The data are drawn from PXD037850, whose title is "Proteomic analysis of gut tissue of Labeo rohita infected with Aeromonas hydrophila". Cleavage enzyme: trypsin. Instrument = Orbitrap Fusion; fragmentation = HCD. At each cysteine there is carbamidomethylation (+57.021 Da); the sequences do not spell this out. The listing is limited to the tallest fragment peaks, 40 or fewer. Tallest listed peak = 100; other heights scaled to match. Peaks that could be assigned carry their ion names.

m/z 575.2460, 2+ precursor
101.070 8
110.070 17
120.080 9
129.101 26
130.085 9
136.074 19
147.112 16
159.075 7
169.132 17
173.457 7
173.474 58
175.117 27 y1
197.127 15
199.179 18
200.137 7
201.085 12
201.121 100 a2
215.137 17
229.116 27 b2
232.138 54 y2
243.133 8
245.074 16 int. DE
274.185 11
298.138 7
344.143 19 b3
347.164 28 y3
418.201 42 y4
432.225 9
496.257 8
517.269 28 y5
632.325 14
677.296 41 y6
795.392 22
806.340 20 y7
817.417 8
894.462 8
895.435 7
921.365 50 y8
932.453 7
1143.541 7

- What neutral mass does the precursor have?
  First m/z − 1.00728, then × 2: 1148.477 Da.

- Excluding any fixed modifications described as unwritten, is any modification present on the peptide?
  Yes, this peptide carries deamidation on N8.

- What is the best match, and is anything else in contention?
  DLDECVAN[+0.9840]GR (99%)

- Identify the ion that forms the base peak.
  The identity of the m/z 201.121 peak is a2: the first 2 residues (DL), charge 1+, minus CO.